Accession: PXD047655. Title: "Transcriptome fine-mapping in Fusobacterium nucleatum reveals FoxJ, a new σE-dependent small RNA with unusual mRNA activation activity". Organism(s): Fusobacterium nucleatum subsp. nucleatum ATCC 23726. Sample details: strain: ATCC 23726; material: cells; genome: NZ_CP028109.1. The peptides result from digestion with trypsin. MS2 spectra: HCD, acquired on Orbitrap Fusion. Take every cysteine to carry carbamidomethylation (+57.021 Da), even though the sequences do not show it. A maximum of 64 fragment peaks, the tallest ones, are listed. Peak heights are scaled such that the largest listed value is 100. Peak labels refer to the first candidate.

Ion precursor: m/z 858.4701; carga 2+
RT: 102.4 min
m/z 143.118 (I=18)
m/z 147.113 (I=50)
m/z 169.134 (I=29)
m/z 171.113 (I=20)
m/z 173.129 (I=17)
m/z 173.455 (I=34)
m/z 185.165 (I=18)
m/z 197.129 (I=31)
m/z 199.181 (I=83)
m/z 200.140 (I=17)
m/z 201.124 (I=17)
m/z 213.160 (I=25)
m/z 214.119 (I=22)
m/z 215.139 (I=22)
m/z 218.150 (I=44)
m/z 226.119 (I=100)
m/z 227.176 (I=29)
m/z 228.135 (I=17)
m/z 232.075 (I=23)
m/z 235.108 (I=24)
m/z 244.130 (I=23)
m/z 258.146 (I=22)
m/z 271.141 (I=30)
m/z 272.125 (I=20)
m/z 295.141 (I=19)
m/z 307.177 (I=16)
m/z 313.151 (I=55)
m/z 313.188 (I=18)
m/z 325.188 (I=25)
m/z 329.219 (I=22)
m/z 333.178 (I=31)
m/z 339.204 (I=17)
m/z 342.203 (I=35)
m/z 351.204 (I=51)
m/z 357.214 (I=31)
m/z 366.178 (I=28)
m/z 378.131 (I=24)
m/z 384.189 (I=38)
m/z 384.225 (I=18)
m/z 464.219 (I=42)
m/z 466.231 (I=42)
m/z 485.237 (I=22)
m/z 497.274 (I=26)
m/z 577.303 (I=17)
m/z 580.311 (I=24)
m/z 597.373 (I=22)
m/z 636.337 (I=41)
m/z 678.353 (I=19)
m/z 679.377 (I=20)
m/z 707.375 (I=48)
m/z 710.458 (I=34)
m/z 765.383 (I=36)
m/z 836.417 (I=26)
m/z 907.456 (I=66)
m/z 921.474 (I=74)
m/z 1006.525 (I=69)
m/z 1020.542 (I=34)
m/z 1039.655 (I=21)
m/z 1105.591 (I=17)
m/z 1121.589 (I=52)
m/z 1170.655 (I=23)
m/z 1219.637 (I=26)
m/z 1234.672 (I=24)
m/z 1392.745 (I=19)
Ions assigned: [(147.113, "y1"), (351.204, "y3"), (466.231, "y4"), (636.337, "y6"), (707.375, "y7"), (836.417, "y8"), (907.456, "y9"), (1006.525, "y10"), (1105.591, "y11"), (1219.637, "y12"), (227.176, "b2"), (199.181, "a2"), (271.141, "internal NGV"), (272.125, "internal AEA"), (313.188, "internal VNV"), (384.225, "internal INGV")]
Sequence: LINGVNVVAEAGIDGFK, very strong
Mods: none
Chemical formula: C77H126N20O24
Theoretical neutral mass: 1714.9254 Da
Mass error: +0.2 ppm
Explained intensity: 32%
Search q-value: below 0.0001
Source protein: Periplasmic binding protein (hmuT, D5RA77)
Location: 197-213
Organism: Fusobacterium nucleatum
Stretches of unproven order: N3-V5, G12-I13, G15-F16